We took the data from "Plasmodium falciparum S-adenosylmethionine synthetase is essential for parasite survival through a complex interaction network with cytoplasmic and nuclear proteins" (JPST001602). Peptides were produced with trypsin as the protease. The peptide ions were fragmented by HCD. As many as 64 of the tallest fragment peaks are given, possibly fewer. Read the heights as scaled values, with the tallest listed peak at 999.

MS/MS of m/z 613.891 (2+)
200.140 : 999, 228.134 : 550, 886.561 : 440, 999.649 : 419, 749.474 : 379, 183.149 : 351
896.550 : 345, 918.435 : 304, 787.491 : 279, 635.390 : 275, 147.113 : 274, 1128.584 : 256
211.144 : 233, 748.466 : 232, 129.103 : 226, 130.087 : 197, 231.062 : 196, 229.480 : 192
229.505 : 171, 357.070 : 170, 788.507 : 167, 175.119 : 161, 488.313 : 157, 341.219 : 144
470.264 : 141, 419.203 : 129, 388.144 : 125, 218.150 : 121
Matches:
1. NIIVVLSDLIK (prob. 0.99)
Calculated mass: 1225.7646 Da
Explained intensity: 48%
Bonds covered: 5 of 10
Precursor neutral mass: 1225.767 Da
Peak assignments:
| m/z | ion |
|---|---|
| 147.113 | y1 +K |
| 488.313 | y4 +DLI |
| 787.491 | y7 +VLS |
| 886.561 | y8 +V |
| 999.649 | y9 +I |
| 228.134 | b2 +NI |
| 341.219 | b3 +I |
| 129.103 | y1-H2O |
| 130.087 | y1-NH3 |
| 200.140 | a2 |